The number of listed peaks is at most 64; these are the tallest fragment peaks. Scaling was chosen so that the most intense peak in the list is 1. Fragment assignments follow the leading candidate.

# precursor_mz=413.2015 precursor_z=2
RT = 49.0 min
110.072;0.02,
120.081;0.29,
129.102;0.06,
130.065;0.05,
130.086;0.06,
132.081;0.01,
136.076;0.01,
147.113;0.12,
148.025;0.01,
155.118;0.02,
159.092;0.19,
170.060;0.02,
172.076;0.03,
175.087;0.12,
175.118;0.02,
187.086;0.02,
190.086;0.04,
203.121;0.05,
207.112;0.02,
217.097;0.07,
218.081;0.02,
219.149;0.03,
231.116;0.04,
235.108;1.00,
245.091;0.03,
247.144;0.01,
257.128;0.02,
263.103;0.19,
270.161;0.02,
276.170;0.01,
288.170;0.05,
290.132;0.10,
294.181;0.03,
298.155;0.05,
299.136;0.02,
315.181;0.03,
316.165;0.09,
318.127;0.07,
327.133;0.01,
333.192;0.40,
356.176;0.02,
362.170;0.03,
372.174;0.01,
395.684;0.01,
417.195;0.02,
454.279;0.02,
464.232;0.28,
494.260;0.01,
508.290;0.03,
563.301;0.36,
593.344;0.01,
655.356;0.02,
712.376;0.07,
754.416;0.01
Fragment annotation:
235.108 a2
333.192 y2
563.301 y4
120.081 immonium F
464.232 y3
159.092 immonium W
263.103 b2
147.113 y1
290.132 internal-MW-CO
316.165 y2-NH3
318.127 internal-MW
130.086 y1-NH3
129.102 y1-H2O
203.121 internal-VM-CO
231.116 internal-VM
219.149 internal-FV-CO
315.181 y2-H2O
245.091 b2-H2O
362.170 b3
417.195 internal-VMW
247.144 internal-FV
Call: DFVMWK (confidence 85%)
Modifications: none; Chemical formula: C40H56N8O9S; Calculated monoisotopic mass: 824.3891 Da; Intensity explained: 79%; Cleavages seen: 4 of 5; Source protein: DNA-directed RNA polymerase III subunit RPC5 (POLR3E, Q9NVU0); Position in protein: 354-359; Precursor neutral mass: 824.388 Da; Order not fixed by the main ion series: D1-F2

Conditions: Sample organism: Homo sapiens. The protease here was trypsin. Peptides were fragmented with HCD.